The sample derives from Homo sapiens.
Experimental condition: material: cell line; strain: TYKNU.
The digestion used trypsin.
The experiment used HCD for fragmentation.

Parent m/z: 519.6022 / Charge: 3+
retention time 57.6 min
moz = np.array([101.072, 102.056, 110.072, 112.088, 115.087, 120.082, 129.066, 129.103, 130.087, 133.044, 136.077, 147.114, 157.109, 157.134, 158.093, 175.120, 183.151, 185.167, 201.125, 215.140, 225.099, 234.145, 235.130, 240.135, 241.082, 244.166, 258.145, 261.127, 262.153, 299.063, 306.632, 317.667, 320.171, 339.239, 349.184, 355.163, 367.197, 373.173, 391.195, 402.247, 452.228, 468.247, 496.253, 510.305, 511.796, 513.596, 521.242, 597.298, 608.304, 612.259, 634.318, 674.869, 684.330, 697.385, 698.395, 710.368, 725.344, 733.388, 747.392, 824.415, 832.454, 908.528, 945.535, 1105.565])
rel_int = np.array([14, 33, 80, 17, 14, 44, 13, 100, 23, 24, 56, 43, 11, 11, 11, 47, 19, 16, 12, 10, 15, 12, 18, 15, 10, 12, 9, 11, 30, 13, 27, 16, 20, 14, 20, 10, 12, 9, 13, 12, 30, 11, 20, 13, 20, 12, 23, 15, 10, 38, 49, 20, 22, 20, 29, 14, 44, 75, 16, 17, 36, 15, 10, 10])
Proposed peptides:
#1 HSVQC(+57.02)LVVDKESR | 0.99
Calculated monoisotopic mass: 1555.7777 Da
Precursor error: +4.6 ppm
Bonds covered: 10 of 12
From protein: Rab proteins geranylgeranyltransferase component A 1 (CHM, P24386)
Location: 402-414
Organism: Homo sapiens
Ion assignments:
y1 +R	175.12
y2 +S	262.15
y3 +E	391.20
y5 +DK	634.32
y5^2	317.67
y6 +V	733.39
y6^2	367.20
y7 +V	832.45
y8 +L	945.54
y9 +C(+57.02)	1105.57
y12^2 +SVQ	710.37
b2 +HS	225.10
b4 +VQ	452.23
b5 +C(+57.02)	612.26
b5^2	306.63
b6 +L	725.34
b7 +V	824.42
y1-H2O	157.11
y1-NH3	158.09
precursor-H2O^3	513.60
int(KE-H2O)	240.14
int(KE)	258.15
int(DKE-H2O)	355.16
int(DKE)	373.17
imm(Q)	101.07
imm(E)	102.06
imm(H)	110.07
imm(R-NH3)	112.09
imm(C(cam))	133.04